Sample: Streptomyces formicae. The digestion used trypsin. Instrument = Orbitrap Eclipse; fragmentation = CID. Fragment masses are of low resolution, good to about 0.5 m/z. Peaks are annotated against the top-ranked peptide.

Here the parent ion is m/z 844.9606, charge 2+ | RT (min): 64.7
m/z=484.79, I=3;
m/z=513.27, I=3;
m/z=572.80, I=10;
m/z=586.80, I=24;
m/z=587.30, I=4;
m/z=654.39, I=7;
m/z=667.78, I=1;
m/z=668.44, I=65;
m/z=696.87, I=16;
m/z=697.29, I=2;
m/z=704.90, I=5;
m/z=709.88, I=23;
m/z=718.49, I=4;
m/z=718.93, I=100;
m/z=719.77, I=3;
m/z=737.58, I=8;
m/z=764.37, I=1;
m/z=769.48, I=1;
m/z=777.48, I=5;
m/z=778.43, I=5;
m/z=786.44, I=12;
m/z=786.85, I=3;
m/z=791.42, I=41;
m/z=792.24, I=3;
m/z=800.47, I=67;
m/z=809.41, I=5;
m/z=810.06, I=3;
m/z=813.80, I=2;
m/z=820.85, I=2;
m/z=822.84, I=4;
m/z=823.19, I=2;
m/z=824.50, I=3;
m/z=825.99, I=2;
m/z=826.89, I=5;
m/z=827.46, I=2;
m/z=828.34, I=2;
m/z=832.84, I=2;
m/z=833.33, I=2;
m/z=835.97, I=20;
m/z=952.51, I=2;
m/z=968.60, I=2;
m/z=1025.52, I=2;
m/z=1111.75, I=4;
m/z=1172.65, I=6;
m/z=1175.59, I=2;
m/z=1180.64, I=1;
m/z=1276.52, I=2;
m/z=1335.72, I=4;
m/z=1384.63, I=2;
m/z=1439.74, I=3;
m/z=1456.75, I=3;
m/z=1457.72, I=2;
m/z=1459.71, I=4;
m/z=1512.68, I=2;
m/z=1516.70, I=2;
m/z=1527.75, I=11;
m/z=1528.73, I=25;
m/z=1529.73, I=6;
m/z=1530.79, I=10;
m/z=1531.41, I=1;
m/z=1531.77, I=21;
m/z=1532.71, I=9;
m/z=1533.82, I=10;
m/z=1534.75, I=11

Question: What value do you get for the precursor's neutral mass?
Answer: 1687.907 Da, found by subtracting 1.00728 from the m/z and multiplying the difference by 2.

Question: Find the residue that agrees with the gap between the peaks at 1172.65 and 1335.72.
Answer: Gap: 163.07 | Match: tyrosine (Y) | Residue mass: 163.06

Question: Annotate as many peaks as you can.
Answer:
| m/z | ion |
|---|---|
| 952.51 | y9+ |
| 737.58 | b1+ |
| 824.50 | b2+ |
| 968.60 | b4+ |
| 1025.52 | b5+ |
| 1172.65 | b6+ |
| 586.80 | b6++ |
| 1335.72 | b7+ |
| 668.44 | b7++ |
| 718.93 | b8++ |
| 800.47 | b9++ |
| 835.97 | parent-H2O++ |

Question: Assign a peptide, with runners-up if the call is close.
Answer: [TMTpro]-K[TMTpro]SGSGFYTYA
Match confidence: 0.99

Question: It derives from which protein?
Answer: 3-hydroxybutyryl-CoA dehydrogenase, 3-hydroxyacyl-CoA dehydrogenase (KY5_1386, A0A291Q4K8), residues 277 to 286.

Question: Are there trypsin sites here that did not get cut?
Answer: 1 found, after K1.

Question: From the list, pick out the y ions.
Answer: y9.